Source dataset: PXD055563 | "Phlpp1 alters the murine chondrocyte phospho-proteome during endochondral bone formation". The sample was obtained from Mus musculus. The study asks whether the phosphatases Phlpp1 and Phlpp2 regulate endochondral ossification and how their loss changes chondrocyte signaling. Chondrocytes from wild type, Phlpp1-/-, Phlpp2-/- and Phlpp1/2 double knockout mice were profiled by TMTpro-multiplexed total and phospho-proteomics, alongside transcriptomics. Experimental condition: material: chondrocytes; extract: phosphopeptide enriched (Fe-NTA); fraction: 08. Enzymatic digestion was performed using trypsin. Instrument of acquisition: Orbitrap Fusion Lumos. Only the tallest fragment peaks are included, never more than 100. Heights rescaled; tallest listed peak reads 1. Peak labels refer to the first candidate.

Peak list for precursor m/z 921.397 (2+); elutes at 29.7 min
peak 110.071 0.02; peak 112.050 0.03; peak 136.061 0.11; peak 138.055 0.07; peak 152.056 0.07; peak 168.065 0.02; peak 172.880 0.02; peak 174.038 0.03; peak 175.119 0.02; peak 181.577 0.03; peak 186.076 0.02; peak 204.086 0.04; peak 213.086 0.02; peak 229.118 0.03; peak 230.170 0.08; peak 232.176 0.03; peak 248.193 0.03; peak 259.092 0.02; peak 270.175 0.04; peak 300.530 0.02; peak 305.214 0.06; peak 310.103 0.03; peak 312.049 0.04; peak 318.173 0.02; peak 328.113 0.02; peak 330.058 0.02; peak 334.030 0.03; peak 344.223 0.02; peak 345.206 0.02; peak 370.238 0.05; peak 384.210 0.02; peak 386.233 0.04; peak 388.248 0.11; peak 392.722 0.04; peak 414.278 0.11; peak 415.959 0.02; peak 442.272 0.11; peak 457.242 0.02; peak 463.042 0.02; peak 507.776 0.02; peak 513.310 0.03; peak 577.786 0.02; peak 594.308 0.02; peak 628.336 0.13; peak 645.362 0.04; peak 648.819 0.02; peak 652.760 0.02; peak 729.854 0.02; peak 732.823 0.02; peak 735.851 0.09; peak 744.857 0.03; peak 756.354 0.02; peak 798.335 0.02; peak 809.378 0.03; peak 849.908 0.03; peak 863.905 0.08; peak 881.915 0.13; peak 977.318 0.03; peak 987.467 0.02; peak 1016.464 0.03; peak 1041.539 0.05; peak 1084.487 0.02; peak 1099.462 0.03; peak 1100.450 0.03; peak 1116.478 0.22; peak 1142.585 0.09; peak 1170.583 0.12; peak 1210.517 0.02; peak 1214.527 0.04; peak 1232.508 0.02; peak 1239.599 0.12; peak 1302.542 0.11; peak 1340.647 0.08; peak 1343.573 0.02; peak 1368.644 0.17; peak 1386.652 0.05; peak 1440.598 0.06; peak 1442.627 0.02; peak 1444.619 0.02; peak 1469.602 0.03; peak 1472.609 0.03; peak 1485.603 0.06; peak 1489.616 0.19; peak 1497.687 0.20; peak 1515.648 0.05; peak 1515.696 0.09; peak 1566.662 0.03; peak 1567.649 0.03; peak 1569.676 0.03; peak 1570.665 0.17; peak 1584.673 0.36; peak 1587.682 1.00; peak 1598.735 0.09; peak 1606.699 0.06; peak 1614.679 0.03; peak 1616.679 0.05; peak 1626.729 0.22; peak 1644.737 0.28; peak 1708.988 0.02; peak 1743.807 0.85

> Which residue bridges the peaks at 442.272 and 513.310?
Observed difference: 71.038. Matching residue: alanine (A). Residue mass: 71.037.

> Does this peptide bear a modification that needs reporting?
Yes, it carries a TMTpro tag on the N-terminus and phosphorylation on S8.

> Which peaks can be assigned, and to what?
* 442.27 = b1 +(tmtpro)-H
* 513.31 = b2 +A
* 628.34 = b3 +D
* 1041.54 = b6 +REQ
* 1170.58 = b7 +E
* 798.34 = b10^2 +S(ph)EE
* 229.12 = y2-18
* 1116.48 = y9-98
* 1302.54 = y11-98
* 1239.60 = b8-98
* 1368.64 = b9-98
* 1497.69 = b10-98
* 1626.73 = b11-98
* 414.28 = a1
* 1142.59 = a7
* 110.07 = Imm-H
* 305.21 = tag ion

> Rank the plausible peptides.
(tmtpro)-HADREQES(ph)EEEV, 0.99

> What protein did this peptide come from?
Transmembrane protein 45A (Tmem45a, Q60774), residues 262 to 273.